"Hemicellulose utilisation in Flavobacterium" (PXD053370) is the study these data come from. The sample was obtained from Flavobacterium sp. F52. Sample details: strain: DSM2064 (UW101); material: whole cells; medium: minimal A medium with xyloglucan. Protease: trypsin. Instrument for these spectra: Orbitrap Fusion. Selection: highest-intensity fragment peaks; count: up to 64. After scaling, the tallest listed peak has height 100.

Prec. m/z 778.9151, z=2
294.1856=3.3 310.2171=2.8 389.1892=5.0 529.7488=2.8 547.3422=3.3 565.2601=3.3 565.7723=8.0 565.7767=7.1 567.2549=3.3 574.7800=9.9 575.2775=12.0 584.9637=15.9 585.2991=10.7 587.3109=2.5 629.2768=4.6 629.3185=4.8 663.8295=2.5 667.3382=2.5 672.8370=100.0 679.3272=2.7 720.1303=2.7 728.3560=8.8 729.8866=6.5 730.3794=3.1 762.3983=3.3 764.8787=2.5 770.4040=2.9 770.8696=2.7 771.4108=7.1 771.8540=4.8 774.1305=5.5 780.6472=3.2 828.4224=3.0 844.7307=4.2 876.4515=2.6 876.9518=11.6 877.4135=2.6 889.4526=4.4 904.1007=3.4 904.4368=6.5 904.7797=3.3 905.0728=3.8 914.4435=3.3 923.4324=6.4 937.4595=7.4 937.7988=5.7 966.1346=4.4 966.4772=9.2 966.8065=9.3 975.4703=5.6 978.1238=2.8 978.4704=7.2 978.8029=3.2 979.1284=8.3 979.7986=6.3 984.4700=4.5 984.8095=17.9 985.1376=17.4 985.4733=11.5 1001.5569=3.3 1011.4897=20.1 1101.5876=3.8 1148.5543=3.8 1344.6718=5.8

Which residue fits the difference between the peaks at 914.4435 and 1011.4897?
Gap of 97.0462 observed, consistent with residue mass 97.0528 for proline (P).

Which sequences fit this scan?
VIPVHPWEAAYFK
Assignment confidence: 99%
Runners-up: none

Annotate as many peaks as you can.
672.8370 is y11^2, 1011.4897 is y8, 575.2775 is y9^2 isotope, 574.7800 is y9^2, 728.3560 is y6, 565.7767 is y9-H2O^2, 1344.6718 is y11, 1148.5543 is y9, 294.1856 is y2, 914.4435 is y7, 770.4040 is precursor-NH3^2, 310.2171 is b3, 663.8295 is y11-H2O^2

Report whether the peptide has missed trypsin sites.
The peptide contains none.

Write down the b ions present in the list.
b3.

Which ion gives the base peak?
Peak at m/z 672.8370, assigned y11^2: the last 11 residues (PVHPWEAAYFK), charge 2+.

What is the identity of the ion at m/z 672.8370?
m/z: 672.8370 | Ion: y11^2 | Description: the last 11 residues (PVHPWEAAYFK), charge 2+